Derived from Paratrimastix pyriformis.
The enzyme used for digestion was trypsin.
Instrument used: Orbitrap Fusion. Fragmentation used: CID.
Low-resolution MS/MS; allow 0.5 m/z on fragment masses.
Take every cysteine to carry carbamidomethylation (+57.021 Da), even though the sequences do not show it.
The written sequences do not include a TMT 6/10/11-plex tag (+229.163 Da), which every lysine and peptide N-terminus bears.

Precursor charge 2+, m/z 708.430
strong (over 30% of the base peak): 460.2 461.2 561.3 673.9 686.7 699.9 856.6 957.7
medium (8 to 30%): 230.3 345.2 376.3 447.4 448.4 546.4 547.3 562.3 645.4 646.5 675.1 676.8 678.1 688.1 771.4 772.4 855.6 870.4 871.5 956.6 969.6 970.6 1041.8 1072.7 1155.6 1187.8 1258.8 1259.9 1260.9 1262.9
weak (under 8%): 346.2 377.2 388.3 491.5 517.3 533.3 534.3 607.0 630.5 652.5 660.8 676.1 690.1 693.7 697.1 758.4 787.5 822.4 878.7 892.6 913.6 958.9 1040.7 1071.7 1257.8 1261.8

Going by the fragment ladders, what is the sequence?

The 2+ precursor ion, m/z 708.430, has neutral mass 1414.845 Da.

y series, read from the C-terminus, beginning at water plus a proton (19.018):
y1 376.3: +357.3 = K(+229.16)
y2 447.4: +71.1 = A
y3 546.4: +99.0 = V
y4 645.4: +99.0 = V
y5 758.4: +113.0 = L/I
y6 855.6: +97.2 = P
y7 956.6: +101.0 = T
y8 1071.7: +115.1 = D
Step from the last y ion to MH+: 344.2 = D with the terminal +229.16

For the b series, read from the N-terminus and start from a proton (1.007):
b1 345.2: +344.2 = D with the terminal +229.16
b2 460.2: +115.0 = D
b3 561.3: +101.1 = T
b5 771.4: +210.1 = possibly L/I + P
b6 870.4: +99.0 = V
b7 969.6: +99.2 = V
b8 1040.7: +71.1 = A
Last b ion to MH+ minus water: 357.1 = K(+229.16)

Result: DDTPIVVAK, 1414.844 Da (calculated). The masses do not tell L from I, so that choice is not read from the ladders.

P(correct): 0.99
Peaks accounted for:
mz,ion
376.3,y1 +K
447.4,y2 +A
546.4,y3 +V
645.4,y4 +V
758.4,y5 +I
855.6,y6 +P
956.6,y7 +T
1071.7,y8 +D
345.2,b1 +D
460.2,b2 +D
561.3,b3 +T
771.4,b5 +PI
870.4,b6 +V
969.6,b7 +V
1040.7,b8 +A
533.3,a3
448.4,y2 isotope
461.2,b2 isotope
772.4,b5 isotope